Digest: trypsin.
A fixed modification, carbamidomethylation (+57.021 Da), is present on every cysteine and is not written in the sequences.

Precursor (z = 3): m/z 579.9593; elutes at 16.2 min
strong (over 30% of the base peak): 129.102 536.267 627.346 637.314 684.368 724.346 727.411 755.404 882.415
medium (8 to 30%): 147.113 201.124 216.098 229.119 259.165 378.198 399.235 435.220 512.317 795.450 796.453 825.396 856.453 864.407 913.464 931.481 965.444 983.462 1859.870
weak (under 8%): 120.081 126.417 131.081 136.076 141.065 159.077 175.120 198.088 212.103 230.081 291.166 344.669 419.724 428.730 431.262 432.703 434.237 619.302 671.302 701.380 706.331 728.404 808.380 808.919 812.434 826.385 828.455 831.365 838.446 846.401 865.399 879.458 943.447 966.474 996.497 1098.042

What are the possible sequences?
#1 RLEIDGATGTSTTGSGSK, probability 99%

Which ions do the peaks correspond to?
- 755.404: b7
- 684.368: b6
- 129.102: y1-H2O
- 724.346: y8
- 627.346: b5
- 536.267: y6
- 637.314: y7
- 882.415: y10
- 727.411: a7
- 435.220: y5
- 856.453: b8
- 825.396: y9
- 864.407: y10-H2O
- 512.317: b4
- 399.235: b3
- 201.124: int. ID-CO
- 965.444: y11-H2O
- 983.462: y11
- 378.198: y4
- 147.113: y1
- 229.119: int. ID
- 159.077: int. TG
- 619.302: y7-H2O
- 838.446: b8-H2O
- 419.724: b8-H2O^2
- 291.166: y3
- 432.703: y10-H2O^2
- 131.081: int. TG-CO
- 141.065: int. TG-H2O
- 828.455: a8
- 706.331: y8-H2O
- 428.730: b8^2

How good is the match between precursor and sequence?
Taking 579.9586 as the calculated m/z, the error equals +1.1 ppm.

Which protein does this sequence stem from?
Mucin-7 protein (SMACR_00497, A0A8S9A2Q8), residues 146 to 163.

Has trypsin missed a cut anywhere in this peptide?
Missed cleavage count: 1; located after R1.